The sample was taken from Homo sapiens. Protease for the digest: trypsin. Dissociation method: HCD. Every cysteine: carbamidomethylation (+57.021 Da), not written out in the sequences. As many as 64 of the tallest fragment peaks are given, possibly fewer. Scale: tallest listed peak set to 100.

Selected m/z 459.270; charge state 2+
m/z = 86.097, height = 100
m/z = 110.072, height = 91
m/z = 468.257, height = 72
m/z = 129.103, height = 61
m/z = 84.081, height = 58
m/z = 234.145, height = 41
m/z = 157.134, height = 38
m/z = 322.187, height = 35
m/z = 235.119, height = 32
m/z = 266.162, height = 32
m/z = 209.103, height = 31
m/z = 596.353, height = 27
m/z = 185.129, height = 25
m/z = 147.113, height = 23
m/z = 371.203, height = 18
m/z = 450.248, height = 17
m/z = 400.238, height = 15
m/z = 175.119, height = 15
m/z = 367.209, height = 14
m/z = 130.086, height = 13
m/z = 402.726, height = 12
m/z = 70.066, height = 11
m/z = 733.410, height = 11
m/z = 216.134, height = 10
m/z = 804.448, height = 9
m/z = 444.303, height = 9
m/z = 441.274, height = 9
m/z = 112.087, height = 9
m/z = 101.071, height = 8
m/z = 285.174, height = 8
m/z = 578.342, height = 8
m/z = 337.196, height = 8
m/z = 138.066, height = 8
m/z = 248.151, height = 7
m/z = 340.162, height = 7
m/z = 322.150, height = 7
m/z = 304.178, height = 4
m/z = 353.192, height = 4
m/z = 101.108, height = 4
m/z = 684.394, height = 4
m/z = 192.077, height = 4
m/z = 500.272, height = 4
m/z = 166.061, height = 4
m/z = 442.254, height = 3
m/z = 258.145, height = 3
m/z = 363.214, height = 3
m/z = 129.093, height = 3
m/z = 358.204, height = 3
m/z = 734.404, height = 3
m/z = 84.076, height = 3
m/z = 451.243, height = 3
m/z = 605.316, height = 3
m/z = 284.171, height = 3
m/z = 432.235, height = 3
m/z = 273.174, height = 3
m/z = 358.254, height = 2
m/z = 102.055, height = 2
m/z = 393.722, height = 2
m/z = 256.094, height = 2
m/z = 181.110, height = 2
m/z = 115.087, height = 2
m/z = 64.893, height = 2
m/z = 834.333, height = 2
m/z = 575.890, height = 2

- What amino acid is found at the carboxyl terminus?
  Lysine, symbol K.

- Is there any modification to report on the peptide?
  No modifications to list.

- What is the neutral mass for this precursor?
  It comes to 916.525 Da, via (m/z − 1.00728) × 2.

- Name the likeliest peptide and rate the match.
  IAHKPHSK
P(correct): 99%

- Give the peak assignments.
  {"147.113": "y1", "234.145": "y2", "371.203": "y3", "468.257": "y4", "596.353": "y5", "733.410": "y6", "367.209": "y6^2+", "804.448": "y7", "402.726": "y7^2+", "185.129": "b2", "322.187": "b3", "684.394": "b6", "129.103": "y1-18", "130.086": "y1-17", "216.134": "y2-18", "353.192": "y3-18", "450.248": "y4-18", "578.342": "y5-18", "358.204": "y6-18^2+", "393.722": "y7-18^2+", "304.178": "b3-18", "157.134": "a2", "181.110": "internal AH-28", "209.103": "internal AH", "235.119": "internal PH", "266.162": "internal HK", "322.150": "internal PHS", "337.196": "internal AHK", "363.214": "internal HKP", "500.272": "internal HKPH", "70.066": "imm. P", "84.081": "imm. K-17", "86.097": "imm. L/I", "101.108": "imm. K", "110.072": "imm. H"}

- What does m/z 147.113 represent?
  The ion y1 accounts for m/z 147.113: the last residue (K), charge 1+.